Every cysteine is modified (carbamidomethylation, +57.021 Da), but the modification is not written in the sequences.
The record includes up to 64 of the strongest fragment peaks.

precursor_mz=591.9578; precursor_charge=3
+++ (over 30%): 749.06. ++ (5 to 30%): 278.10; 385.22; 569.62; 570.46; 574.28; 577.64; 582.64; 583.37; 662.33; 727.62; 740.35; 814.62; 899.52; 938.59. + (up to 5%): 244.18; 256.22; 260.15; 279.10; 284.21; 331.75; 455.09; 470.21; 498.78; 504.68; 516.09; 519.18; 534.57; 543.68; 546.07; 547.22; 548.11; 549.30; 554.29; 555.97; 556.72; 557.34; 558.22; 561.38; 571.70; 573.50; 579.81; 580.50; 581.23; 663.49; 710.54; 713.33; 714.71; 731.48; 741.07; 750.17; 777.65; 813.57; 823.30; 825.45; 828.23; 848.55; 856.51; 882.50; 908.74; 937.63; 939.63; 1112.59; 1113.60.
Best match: (carb)-IRYGEYTADLRDMK
Match confidence: 85%
Not ruled out: none of these (15%)
Monoisotopic mass: 1772.8516 Da
Mass error: +0.0 ppm
Share of listed intensity explained: 36%
Backbone bonds with an ion: 3 of 13
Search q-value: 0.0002
Protein match: Melibiose/raffinose/stachyose-binding protein MelE (melE, O34335)
Species: Bacillus subtilis
Precursor neutral mass: 1772.852 Da
Order not fixed by the main ion series: I1-Y6, T7-D12
Fragment matches:
749.06 → b12(2+)
278.10 → y2
814.62 → b13(2+)
825.45 → b6

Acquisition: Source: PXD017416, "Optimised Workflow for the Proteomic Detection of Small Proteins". Taxon: Bacillus subtilis subsp. subtilis str. 168. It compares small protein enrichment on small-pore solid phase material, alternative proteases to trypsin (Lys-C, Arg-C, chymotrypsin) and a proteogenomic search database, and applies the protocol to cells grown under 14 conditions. Recorded for this sample: strain: 168 trp+; material: cells; extract: Lys-C digest; method: LTQ Orbitrap Elite, CID. The proteins were cleaved with trypsin. MS2 fragmentation method: CID. Fragment masses are of low resolution, good to about 0.5 m/z.